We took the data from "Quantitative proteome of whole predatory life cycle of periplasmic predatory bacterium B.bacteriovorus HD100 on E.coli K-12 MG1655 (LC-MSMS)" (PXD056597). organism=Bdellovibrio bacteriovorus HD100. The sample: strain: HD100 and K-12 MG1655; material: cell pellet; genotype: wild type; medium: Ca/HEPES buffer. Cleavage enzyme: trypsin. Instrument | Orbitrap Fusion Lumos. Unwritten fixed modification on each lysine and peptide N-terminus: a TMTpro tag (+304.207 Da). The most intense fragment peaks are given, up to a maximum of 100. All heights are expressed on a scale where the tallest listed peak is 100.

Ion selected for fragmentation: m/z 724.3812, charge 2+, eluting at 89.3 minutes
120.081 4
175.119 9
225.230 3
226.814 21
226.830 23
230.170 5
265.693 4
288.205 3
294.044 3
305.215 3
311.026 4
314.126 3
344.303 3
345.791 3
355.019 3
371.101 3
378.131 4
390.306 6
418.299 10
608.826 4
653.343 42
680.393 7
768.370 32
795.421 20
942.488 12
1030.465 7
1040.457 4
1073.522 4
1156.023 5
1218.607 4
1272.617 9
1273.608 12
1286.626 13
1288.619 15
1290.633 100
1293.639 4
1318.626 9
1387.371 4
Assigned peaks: immonium F 120.081, y1 175.119, y2 288.205, intact tag 305.215, internal FDD 378.131, a1 390.306, b1 418.299, y5 653.343, b3 680.393, y6 768.370, b4 795.421, b5 942.488, y8 1030.465, b6 1073.522
Best match: IFDDFMSLR
Conf.: 0.99
Error: -1.6 ppm
Bond coverage: 7 of 8
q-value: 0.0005
Protein's organism: Bdellovibrio bacteriovorus
Order taken from the database: F2-D3